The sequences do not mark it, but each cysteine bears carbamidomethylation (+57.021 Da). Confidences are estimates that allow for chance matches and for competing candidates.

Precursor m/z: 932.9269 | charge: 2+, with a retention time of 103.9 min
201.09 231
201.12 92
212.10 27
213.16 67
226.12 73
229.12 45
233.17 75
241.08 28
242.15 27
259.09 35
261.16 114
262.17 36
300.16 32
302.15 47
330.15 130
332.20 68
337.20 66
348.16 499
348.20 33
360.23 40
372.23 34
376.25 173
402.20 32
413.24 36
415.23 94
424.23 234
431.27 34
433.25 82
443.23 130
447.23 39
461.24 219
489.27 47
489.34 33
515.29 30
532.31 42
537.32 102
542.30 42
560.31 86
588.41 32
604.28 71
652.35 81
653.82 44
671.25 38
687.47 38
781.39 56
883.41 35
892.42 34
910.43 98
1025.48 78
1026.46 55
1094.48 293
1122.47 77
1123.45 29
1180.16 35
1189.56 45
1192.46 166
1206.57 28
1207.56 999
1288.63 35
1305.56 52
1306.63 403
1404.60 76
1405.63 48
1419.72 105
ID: EAFLVLS(+79.97)DEEDISGEK(+4.03) (confidence 99%)
Precursor mass error: +3.4 ppm | Matched intensity: 78% | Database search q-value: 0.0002 | Protein match: Activating transcription factor 7-interacting protein 1 (ATF7IP, Q6VMQ6) | Location: 490-505 | Neutral mass: 1863.839 Da
Peak assignments: 337.20 is y3 | 424.23 is y4 | 537.32 is y5 | 652.35 is y6 | 781.39 is y7 | 910.43 is y8 | 1192.46 is y10 | 1404.60 is y12 | 201.09 is b2 | 348.16 is b3 | 461.24 is b4 | 560.31 is b5 | 262.17 is y2-H2O | 892.42 is y8-H2O | 1094.48 is y10-H3PO4 | 1207.56 is y11-H3PO4 | 604.28 is y11-H3PO4++ | 1306.63 is y12-H3PO4 | 653.82 is y12-H3PO4++ | 1419.72 is y13-H3PO4 | 330.15 is b3-H2O | 443.23 is b4-H2O | 542.30 is b5-H2O | 433.25 is a4 | 532.31 is a5 | 201.12 is int IS | 213.16 is int LV | 229.12 is int DI | 233.17 is int FL-CO | 241.08 is int EE-H2O | 259.09 is int EE | 261.16 is int FL | 332.20 is int AFL | 360.23 is int FLV | 431.27 is int AFLV

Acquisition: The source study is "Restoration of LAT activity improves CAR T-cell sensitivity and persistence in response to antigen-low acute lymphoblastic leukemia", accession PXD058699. Sample organism: Homo sapiens. Conditions of this sample: strain: Jurkat (CD22BBz CAR clone) co-incubated with NALM6; material: cells; time: 15 min co-incubation; extract: phosphopeptides (TiO2 and Fe-NTA enrichment); fraction: high pH fraction 6. Enzyme: trypsin. Spectra were recorded on Q Exactive HF-X using HCD fragmentation.